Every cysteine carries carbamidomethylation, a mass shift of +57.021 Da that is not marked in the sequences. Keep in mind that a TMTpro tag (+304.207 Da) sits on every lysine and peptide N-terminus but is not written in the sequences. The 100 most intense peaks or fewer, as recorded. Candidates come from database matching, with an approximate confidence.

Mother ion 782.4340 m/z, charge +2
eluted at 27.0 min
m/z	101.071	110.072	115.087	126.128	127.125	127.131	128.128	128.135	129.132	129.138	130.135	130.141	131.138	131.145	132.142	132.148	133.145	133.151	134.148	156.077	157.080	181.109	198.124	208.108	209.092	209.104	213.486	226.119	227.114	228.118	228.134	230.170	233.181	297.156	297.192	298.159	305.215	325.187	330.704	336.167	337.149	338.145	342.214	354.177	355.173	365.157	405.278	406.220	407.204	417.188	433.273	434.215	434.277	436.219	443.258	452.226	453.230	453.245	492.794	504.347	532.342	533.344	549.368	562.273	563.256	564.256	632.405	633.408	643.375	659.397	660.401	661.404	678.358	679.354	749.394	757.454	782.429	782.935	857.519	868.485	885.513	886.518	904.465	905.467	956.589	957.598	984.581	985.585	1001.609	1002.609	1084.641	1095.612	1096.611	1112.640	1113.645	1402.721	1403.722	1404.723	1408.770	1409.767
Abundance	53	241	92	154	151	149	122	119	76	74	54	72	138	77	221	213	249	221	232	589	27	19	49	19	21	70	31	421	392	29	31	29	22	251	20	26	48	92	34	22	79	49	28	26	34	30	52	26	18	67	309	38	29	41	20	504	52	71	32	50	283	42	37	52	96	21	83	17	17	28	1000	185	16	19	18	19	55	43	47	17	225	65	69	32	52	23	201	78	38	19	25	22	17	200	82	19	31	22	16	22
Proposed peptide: QVQPQVQPQAH (confidence 0.99)
Modifications: only the fixed ones | Mass error: +2.9 ppm | Share of listed intensity explained: 90% | Protein: Cip1-interacting zinc finger protein (CIZ1, Q9ULV3) | Species: Homo sapiens | Cleavage: one end was not made by the enzyme | Order not shown by the fragments: none
Interpreted peaks: Imm-Q = 101.071; Imm-H = 110.072; reporter = 126.128; reporter = 127.125; reporter = 127.131; reporter = 128.128; reporter = 128.135; reporter = 129.132; reporter = 129.138; reporter = 130.135; reporter = 130.141; reporter = 131.138; reporter = 131.145; reporter = 132.142; reporter = 132.148; reporter = 133.145; reporter = 133.151; reporter = 134.148; y1 = 156.077; y1 M+1 = 157.080; internal-QP-CO = 198.124; y2-H2O = 209.104; internal-QP = 226.119; y2 = 227.114; y2 M+1 = 228.118; internal-VQ = 228.134; internal-PQA = 297.156; internal-PQA M+1 = 298.159; cleaved tag = 305.215; internal-VQP = 325.187; y3-NH3 = 338.145; internal-QPQ = 354.177; y3 = 355.173; a1 = 405.278; b1 = 433.273; y4-H2O = 434.215; b1 M+1 = 434.277; y4 = 452.226; y4 M+1 = 453.230; internal-VQPQ = 453.245; a2 = 504.347; b2 = 532.342; b2 M+1 = 533.344; y5-NH3 = 563.256; y5-NH3 M+1 = 564.256; a3 = 632.405; a3 M+1 = 633.408; b3-NH3 = 643.375; b3 = 660.401; b3 M+1 = 661.404; internal-PQVQPQ = 678.358; y6 = 679.354; b4 = 757.454; p++ = 782.429; p++ M+1 = 782.935; a5 = 857.519; b5-NH3 = 868.485; b5 = 885.513; b5 M+1 = 886.518; y8 = 904.465; y8 M+1 = 905.467; a6 = 956.589; a6 M+1 = 957.598; b6 = 984.581; b6 M+1 = 985.585; a7 = 1084.641; b7-NH3 = 1095.612; b7-NH3 M+1 = 1096.611; b7 = 1112.640; b7 M+1 = 1113.645

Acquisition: Taxon: Homo sapiens. Digestion protease: trypsin. Fragmentation was carried out by HCD, with Q Exactive HF as the instrument.